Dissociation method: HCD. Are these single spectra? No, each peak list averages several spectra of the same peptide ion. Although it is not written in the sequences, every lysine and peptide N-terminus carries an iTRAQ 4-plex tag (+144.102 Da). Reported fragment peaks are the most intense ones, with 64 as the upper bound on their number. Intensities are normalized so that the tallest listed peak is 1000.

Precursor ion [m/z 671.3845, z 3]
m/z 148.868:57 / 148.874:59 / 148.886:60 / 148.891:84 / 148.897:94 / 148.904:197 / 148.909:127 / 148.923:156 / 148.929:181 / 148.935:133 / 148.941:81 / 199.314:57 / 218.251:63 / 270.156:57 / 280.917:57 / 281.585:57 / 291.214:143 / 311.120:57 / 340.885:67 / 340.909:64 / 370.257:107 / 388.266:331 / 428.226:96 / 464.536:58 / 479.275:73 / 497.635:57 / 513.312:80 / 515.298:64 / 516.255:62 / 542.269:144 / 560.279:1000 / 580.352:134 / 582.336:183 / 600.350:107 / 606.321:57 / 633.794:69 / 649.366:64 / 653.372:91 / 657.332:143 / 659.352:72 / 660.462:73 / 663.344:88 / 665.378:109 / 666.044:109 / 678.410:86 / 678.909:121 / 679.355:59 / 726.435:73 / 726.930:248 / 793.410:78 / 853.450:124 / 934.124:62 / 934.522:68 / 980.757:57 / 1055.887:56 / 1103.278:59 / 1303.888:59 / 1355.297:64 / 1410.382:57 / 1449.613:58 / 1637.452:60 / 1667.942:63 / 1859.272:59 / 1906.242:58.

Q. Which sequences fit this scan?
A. EATNPPVIQEEKPK (confidence 99%)

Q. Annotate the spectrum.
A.
y1: 291.214
y2-H2O: 370.257
y2: 388.266
b3-H2O: 428.226
y6-NH3^2: 515.298
b4-H2O: 542.269
b4: 560.279
y7^2: 580.352
b5: 657.332
int. QEEK: 659.352
y3: 660.462
p-H2O^3: 665.378
y9^2: 678.410
y9^2 iso1: 678.909
y10^2: 726.930
b7: 853.450
y12: 1667.942

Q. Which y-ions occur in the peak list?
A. y1, y2, y3, y7, y9, y10 and y12.

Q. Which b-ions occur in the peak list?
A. b4, b5 and b7.